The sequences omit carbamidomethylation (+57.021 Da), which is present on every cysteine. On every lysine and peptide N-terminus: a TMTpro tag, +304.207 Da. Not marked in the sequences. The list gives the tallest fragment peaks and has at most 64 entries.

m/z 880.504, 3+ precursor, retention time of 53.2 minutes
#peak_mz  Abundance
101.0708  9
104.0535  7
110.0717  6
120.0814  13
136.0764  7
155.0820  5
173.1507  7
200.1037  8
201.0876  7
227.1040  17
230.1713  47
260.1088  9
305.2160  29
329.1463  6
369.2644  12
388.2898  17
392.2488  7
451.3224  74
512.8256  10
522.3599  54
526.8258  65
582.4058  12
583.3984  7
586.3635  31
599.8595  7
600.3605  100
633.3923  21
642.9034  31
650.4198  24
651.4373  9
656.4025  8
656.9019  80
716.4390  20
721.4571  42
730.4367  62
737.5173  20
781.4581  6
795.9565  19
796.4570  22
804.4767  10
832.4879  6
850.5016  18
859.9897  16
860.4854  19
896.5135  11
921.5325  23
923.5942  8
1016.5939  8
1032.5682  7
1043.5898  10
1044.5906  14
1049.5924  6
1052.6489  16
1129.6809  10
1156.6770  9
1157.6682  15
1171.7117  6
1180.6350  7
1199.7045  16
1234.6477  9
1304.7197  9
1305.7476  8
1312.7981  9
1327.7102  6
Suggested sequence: KWEFIFMQAEAQAK (99%)
Modified residues: only the fixed ones
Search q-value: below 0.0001
Protein's organism: Mus musculus
Neutral mass: 2638.490 Da
Order taken from the database: none
Fragment annotation: 600.3605 b4++; 656.9019 b5++; 451.3224 y1; 526.8258 b3++; 730.4367 b6++; 522.3599 y2; 721.4571 y4; 305.2160 cleaved tag; 650.4198 y3; 921.5325 y6; 796.4570 b7++ isotope; 633.3923 y3-NH3; 737.5173 b1; 860.4854 b8++ isotope; 795.9565 b7++; 850.5016 y5; 859.9897 b8++; 1199.7045 b4; 1052.6489 b3; 120.0814 imm F; 369.2644 b1++; 101.0708 imm Q; 1312.7981 b5; 260.1088 int MQ; 200.1037 int QA; 923.5942 b2; 1180.6350 y8; 1032.5682 y7-NH3; 104.0535 imm M; 201.0876 int AE; 832.4879 y5-H2O; 1049.5924 y7; 329.1463 int QAE; 1327.7102 y9; 1171.7117 a4

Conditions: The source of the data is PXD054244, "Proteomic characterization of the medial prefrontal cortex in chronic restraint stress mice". Taxonomy: Mus musculus. The sample: material: medial prefrontal cortex. Peptides were produced with trypsin as the protease. MS instrument: Orbitrap Fusion Lumos.